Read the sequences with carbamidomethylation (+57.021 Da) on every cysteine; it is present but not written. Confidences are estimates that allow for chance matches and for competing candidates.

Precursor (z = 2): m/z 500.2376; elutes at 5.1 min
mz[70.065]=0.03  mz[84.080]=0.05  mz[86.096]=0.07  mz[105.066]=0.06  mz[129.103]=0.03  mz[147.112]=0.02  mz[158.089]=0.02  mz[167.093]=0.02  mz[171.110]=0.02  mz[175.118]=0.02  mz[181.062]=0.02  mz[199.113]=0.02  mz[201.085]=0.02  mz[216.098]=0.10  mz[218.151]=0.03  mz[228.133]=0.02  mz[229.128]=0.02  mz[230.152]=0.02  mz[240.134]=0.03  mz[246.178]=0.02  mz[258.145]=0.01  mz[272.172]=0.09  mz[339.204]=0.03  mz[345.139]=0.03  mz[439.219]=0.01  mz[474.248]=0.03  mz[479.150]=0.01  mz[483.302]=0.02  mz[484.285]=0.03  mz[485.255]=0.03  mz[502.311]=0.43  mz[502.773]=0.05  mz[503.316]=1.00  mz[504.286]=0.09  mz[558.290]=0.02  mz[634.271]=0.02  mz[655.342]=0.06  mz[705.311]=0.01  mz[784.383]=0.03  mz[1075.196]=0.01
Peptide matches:
  SQEPPQDAK 0.90
Molecular formula: C41H66N12O17 | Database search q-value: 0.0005 | Organism: Pseudomonas taiwanensis | Order not shown by the fragments: S1-Q2, P5-D7
Matched peaks: 70.065 [imm P], 84.080 [imm K-NH3], 129.103 [y1-H2O], 147.112 [y1], 216.098 [b2], 218.151 [y2], 345.139 [b3], 558.290 [y5], 655.342 [y6], 784.383 [y7]

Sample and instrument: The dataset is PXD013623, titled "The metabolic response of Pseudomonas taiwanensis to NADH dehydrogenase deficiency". The origin of the sample is Pseudomonas taiwanensis. Experimental condition: strain: VLB120; material: cells. Digest: trypsin. For these measurements the instrument was 6550 iFunnel Q-TOF LC/MS.